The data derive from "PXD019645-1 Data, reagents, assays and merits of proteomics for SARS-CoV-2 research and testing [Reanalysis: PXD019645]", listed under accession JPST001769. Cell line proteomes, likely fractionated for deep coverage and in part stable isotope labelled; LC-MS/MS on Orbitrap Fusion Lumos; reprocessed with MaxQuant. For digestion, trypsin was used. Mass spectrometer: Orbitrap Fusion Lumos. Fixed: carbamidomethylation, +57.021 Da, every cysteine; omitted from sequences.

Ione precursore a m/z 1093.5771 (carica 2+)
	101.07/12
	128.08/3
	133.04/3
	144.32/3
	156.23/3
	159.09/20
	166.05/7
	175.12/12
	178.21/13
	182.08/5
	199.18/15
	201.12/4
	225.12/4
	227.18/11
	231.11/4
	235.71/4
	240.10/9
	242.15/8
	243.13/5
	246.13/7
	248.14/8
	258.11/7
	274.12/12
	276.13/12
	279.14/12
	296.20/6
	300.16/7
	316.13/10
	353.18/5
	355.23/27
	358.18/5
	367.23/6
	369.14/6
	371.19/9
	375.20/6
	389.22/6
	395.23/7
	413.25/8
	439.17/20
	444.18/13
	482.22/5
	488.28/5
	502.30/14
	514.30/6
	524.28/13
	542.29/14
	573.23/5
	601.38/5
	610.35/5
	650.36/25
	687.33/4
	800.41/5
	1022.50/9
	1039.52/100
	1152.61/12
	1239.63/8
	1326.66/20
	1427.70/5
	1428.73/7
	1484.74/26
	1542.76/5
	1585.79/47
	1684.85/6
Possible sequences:
1. LLQFVTGTSSIPYEGFASLR 99%
Mods: none
Share of listed intensity explained: 57%
Observed mass: 2185.140 Da
Residues whose order the peaks leave open: P12-E14, G15-L19
What each peak is: 175.12 = y1+, 650.36 = y6+, 1039.52 = y9+, 1152.61 = y10+, 1239.63 = y11+, 1326.66 = y12+, 1427.70 = y13+, 1484.74 = y14+, 1585.79 = y15+, 1684.85 = y16+, 227.18 = b2+, 355.23 = b3+, 502.30 = b4+, 601.38 = b5+, 1022.50 = y9-NH3+, 199.18 = a2+, 201.12 = internal VT, 242.15 = internal LQ, 248.14 = internal QF-CO, 276.13 = internal QF, 375.20 = internal QFV, 488.28 = internal LQFV, 101.07 = imm(Q)